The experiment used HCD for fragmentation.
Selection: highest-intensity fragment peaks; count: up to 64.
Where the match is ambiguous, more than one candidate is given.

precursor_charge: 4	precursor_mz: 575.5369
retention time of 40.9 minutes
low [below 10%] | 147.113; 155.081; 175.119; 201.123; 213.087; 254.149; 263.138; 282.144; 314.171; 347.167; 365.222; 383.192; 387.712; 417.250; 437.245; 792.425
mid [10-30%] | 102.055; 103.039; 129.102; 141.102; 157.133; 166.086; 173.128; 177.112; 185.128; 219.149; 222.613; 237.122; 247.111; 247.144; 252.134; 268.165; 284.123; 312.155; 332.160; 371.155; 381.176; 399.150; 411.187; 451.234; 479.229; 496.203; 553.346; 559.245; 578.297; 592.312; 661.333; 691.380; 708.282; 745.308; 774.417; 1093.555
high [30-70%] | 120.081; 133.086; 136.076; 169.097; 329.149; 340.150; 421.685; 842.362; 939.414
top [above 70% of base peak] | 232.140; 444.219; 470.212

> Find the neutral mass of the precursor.
The m/z less the proton mass (1.00728), all multiplied by 4, is 2298.118 Da.

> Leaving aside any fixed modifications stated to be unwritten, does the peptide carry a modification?
None.

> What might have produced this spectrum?
IPAYFVTVSDPAVPPGEDPDGR
Confidence: 99%

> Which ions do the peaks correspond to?
imm E 102.055
imm F 120.081
imm Y 136.076
int(PA-CO) 141.102
int(PG) 155.081
int(PA) 169.097
int(VT-CO) 173.128
y1 175.119
int(VT) 201.123
int(DP) 213.087
int(FV-CO) 219.149
y4²⁺ 222.613
y2 232.140
int(FV) 247.144
int(PPG) 252.134
int(PAV) 268.165
int(DPA) 284.123
int(PAY) 332.160
y3 347.167
int(SDPA) 371.155
int(PPGE) 381.176
int(DPAV) 383.192
int(PGED) 399.150
y8²⁺ 421.685
y4 444.219
y9²⁺ 470.212
int(PAYF) 479.229
int(PPGED) 496.203
y5 559.245
int(PAYFV) 578.297
b5 592.312
b6 691.380
y7 745.308
b7-H2O 774.417
b7 792.425
y8 842.362
y9 939.414
b10 1093.555

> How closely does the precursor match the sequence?
The expected m/z is 575.5365, making the error +0.7 ppm.

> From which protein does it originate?
Valine--tRNA ligase (VARS1, P26640), residues 731 to 752.

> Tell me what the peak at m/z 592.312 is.
m/z 592.312 = b5; the first 5 residues (IPAYF), charge 1+.

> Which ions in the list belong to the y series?
y1, y2, y3, y4, y5, y7, y8 and y9.